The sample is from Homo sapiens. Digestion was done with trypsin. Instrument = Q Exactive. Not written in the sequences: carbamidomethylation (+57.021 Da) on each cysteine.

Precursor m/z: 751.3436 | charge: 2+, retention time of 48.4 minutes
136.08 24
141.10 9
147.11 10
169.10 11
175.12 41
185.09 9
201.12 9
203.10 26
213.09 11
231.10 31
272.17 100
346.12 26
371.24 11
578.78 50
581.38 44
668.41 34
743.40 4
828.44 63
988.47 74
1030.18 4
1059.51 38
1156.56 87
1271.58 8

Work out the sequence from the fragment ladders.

The precursor m/z of 751.3436 at charge 2+ translates to a neutral mass of 1500.673 Da.

y series, C-terminal end first, starting from the mass of water plus a proton (19.018):
y1 175.12: +156.10 = R
y2 272.17: +97.05 = P
y3 371.24: +99.07 = V
y5 581.38: +210.14 = a gap (could be L/I + P, in either order)
y6 668.41: +87.03 = S
y7 828.44: +160.03 = C(+57.02)
y8 988.47: +160.03 = C(+57.02)
y9 1059.51: +71.04 = A
y10 1156.56: +97.05 = P
y11 1271.58: +115.02 = D
MH+ minus the last y ion: 230.10 = a gap (could be E + T, or M + V, in either order)

For the b series, read from the N-terminus and start from a proton (1.007):
b2 231.10: +230.09 = a gap (could be E + T, or M + V, in either order)
b3 346.12: +115.02 = D

Result: <gap 230.09>DPACCS<gap 210.14>VPR, incomplete where a mass is shown.

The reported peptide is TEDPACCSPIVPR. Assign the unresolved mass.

230.09 Da is TE, whose residues add up to 230.090.
210.14 Da is PI, whose residues add up to 210.137.
Peptide mass: 1500.670 Da (calculated).

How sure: 99%
Assigned peaks: {"internal-PA-CO": 141.10, "internal-PA": 169.10, "y1+": 175.12, "internal-SP": 185.09, "a2+": 203.10, "b2-H2O+": 213.09, "b2+": 231.10, "y2+": 272.17, "b3+": 346.12, "y3+": 371.24, "y10++": 578.78, "y5+": 581.38, "y6+": 668.41, "y7+": 828.44, "y8+": 988.47, "y9+": 1059.51, "y10+": 1156.56, "y11+": 1271.58}